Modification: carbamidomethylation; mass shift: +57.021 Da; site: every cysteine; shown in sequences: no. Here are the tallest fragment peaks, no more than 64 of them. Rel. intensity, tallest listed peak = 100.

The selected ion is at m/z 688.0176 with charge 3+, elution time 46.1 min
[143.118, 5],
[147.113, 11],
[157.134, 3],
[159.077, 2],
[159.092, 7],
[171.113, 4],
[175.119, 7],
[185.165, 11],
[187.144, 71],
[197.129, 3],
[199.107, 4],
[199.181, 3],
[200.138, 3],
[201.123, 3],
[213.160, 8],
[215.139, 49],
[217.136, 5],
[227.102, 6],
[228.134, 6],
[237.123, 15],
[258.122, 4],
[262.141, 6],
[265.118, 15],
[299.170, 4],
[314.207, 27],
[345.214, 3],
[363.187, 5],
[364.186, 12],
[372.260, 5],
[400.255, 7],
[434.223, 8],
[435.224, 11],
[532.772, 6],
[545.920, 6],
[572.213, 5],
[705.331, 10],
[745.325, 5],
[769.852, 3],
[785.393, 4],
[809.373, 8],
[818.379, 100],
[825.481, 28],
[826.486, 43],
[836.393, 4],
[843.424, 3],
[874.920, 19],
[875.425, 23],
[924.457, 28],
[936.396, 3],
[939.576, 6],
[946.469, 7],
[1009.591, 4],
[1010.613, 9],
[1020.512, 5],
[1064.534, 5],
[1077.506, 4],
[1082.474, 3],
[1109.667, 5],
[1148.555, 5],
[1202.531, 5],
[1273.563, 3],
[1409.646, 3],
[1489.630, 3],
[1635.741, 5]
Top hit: TIVLPETEDMRTIEATDK, probability 50% or TIVLPETEDMRTLEATDK, probability 50%
Precursor neutral mass: 2061.031 Da
Annotation for the leading candidate:
ion	m/z
y1+ +K	147.113
y2+ +D	262.141
y3+ +T	363.187
y4+ +A	434.223
y9+	1064.534
y9++	532.772
y12+ +TED	1409.646
y12++	705.331
y13++ +E	769.852
y14+ +P	1635.741
y14++	818.379
y15++ +L	874.920
y16++ +V	924.457
b2+ +TI	215.139
b3+ +V	314.207
y14-H2O++	809.373
b2-H2O+	197.129
a2+	187.144
int. IV-CO	185.165
int. PE-CO	199.107
int. IV	213.160
int. PE	227.102
y15++ isotope	875.425

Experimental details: Enzyme used for proteolysis: trypsin.